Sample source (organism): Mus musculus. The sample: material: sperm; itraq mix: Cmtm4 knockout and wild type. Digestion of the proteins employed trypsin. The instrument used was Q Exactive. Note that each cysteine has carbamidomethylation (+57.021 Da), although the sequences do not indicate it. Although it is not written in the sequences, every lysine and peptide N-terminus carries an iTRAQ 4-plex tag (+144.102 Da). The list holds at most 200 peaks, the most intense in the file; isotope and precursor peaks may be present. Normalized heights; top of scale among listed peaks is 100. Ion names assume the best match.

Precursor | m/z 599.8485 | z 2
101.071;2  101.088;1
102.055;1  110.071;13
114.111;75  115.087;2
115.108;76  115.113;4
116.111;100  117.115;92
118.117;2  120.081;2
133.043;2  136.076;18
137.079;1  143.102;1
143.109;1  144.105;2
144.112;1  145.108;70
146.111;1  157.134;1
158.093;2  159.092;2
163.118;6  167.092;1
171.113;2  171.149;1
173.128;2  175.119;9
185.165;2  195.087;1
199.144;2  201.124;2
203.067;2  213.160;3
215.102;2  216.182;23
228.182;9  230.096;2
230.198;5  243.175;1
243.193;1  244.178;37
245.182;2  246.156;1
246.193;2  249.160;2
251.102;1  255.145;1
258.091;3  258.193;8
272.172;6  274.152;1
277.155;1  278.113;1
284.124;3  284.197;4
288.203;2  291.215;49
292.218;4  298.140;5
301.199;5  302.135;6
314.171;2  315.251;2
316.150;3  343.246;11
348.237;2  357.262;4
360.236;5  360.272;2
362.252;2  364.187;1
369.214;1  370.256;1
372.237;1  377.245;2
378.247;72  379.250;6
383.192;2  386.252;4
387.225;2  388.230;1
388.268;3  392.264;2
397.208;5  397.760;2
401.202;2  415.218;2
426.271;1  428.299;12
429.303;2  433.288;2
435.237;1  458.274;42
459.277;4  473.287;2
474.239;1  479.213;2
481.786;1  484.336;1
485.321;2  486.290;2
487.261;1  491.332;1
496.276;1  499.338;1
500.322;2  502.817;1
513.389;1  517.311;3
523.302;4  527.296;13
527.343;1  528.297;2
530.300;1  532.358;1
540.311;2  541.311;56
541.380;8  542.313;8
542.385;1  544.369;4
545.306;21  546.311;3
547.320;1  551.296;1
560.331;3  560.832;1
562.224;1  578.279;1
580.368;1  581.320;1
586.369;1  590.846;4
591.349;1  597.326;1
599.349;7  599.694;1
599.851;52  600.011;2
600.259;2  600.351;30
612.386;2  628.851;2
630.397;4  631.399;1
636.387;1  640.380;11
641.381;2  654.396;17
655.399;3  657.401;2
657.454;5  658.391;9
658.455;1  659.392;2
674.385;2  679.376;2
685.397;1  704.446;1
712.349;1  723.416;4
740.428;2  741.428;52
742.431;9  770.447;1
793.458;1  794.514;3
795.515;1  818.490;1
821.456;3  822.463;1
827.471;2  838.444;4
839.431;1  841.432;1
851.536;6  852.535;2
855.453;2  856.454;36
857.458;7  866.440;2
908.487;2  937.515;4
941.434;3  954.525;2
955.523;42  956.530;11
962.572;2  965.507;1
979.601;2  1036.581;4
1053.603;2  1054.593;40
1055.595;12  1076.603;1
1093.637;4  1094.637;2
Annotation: y1 at 291.215, y2 at 378.247, y3 at 541.311, y4 at 654.396, y5 at 741.428, y6 at 856.454, y7 at 955.523, b1 at 244.178, b2 at 343.246, b3 at 458.274, b4 at 545.306, b5 at 658.391, b6 at 821.456, b7 at 908.487, y2-H2O at 360.236, y3-H2O at 523.302, y4-H2O at 636.387, y5-H2O at 723.416, y6-H2O at 838.444, y6-NH3 at 839.431, y7-H2O at 937.515, b4-H2O at 527.296, b5-H2O at 640.380, a1 at 216.182, a2 at 315.251, a4 at 517.311, a5 at 630.397, a6 at 793.458, precursor-H2O++ at 590.846, precursor++ at 599.851, int. SL-CO at 173.128, int. SL at 201.124, int. DS at 203.067, int. VD at 215.102, int. LY-CO at 249.160, int. YS at 251.102, int. LY at 277.155, int. VDS-H2O at 284.124, int. DSL-H2O at 298.140, int. VDS at 302.135, int. DSL at 316.150, int. SLY at 364.187, int. VDSL at 415.218, int. DSLY at 479.213, imm Y at 136.076, whole tag at 145.108, reporter ion at 114.111, reporter ion at 115.108, reporter ion at 115.113, reporter ion at 116.111, reporter ion at 117.115, reporter ion isotope at 118.117, imm Y isotope at 137.079, whole tag isotope at 146.111, b1 isotope at 245.182, y1 isotope at 292.218, y2 isotope at 379.250, b3 isotope at 459.277, b4-H2O isotope at 528.297, y3 isotope at 542.313, b4 isotope at 546.311, precursor-H2O++ isotope at 591.349, precursor++ isotope at 600.351, a5 isotope at 631.399, b5-H2O isotope at 641.381, y4 isotope at 655.399, b5 isotope at 659.392, y5 isotope at 742.431, b6 isotope at 822.463, y6 isotope at 857.458, y7 isotope at 956.530
Interpretation: VVDSLYSK
Confidence: high
Modifications: only the fixed ones | Calculated monoisotopic mass: 1197.6849 Da | Share of listed intensity explained: 77% | Bond coverage: 7 of 7 | Protein: 26S proteasome non-ATPase regulatory subunit 11 (Psmd11, Q8BG32) | Residues the ladder does not order: none